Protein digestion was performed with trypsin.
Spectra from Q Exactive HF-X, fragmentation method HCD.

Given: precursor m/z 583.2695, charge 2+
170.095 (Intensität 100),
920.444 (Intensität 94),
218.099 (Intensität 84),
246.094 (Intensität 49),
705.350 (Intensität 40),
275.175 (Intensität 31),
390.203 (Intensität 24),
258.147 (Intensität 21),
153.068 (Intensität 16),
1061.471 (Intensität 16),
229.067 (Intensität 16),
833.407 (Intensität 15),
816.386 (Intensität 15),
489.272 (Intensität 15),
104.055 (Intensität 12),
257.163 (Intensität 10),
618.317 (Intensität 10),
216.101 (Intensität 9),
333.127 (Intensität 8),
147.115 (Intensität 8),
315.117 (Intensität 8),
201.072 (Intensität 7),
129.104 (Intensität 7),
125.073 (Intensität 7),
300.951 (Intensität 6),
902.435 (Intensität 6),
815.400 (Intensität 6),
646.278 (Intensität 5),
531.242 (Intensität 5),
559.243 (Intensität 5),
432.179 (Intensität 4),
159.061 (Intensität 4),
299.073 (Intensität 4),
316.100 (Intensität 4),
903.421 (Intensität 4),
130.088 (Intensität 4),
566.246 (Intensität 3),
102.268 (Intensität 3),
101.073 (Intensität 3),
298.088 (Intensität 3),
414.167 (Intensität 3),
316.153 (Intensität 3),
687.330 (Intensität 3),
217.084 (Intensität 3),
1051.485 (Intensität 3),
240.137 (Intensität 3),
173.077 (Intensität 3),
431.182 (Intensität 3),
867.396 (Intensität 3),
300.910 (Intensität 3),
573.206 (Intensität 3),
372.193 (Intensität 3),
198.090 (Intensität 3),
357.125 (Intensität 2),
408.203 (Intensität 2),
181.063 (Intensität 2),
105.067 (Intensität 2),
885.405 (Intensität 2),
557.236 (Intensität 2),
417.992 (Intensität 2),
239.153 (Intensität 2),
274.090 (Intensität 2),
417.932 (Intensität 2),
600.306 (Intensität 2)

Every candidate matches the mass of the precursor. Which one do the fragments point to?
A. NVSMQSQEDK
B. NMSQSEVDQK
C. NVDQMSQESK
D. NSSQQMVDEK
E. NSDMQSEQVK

B, that is, NMSQSEVDQK. Ion types: b and y; matched: 2 for A, 11 for B, 2 for C, 2 for D and 2 for E.

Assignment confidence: 99%
Peak assignments: 147.115 y_1, 275.175 y_2, 390.203 y_3, 489.272 y_4, 618.317 y_5, 705.350 y_6, 833.407 y_7, 920.444 y_8, 1051.485 y_9, 246.094 b_2, 333.127 b_3, 129.104 y_1-H2O, 130.088 y_1-NH3, 257.163 y_2-H2O, 258.147 y_2-NH3, 372.193 y_3-H2O, 600.306 y_5-H2O, 815.400 y_7-H2O, 816.386 y_7-NH3, 408.203 y_7-H2O^2+, 902.435 y_8-H2O, 903.421 y_8-NH3, 229.067 b_2-NH3, 315.117 b_3-H2O, 316.100 b_3-NH3, 218.099 a_2, 198.090 SQ-H2O internal, 216.101 SQ internal, 217.084 SE internal, 316.153 SEV internal, 431.182 SEVD internal, 432.179 SQSE internal, 101.073 Imm-Q, 104.055 Imm-M